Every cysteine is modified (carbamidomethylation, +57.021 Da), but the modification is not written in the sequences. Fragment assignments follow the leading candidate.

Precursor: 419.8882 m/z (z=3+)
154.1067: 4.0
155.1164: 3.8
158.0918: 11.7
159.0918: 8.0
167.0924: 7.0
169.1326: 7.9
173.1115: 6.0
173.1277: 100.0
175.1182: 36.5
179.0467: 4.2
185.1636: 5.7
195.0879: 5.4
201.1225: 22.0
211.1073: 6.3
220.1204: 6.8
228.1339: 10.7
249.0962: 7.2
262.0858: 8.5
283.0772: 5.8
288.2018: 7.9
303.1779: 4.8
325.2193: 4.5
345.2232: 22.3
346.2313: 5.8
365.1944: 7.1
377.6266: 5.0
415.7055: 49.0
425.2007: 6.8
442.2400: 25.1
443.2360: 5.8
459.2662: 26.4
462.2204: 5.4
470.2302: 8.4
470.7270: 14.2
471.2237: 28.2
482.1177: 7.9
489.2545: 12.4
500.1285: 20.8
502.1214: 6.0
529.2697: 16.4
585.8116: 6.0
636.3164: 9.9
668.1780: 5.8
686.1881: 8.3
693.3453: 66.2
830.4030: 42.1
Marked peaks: [(158.0918, "y1-NH3"), (159.0918, "immonium W"), (167.0924, "internal HG-CO"), (173.1277, "a2"), (175.1182, "y1"), (195.0879, "internal HG"), (201.1225, "b2"), (228.1339, "internal VQ"), (303.1779, "y2"), (365.1944, "internal VQH"), (415.7055, "y6^2"), (471.2237, "y7-NH3^2"), (489.2545, "y3"), (529.2697, "y8^2"), (585.8116, "y9^2"), (636.3164, "y4"), (693.3453, "y5"), (830.4030, "y6")]
Plausible peptides:
#1 SLVQHGFWQR [99%]
PTMs: none; Chemical formula: C58H84N18O14; Precursor mass error: +1.1 ppm; Matched intensity: 64%; Bonds covered: 8 of 9; Neutral mass: 1256.643 Da

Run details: Biological source: Arabidopsis thaliana. Proteins were digested with trypsin.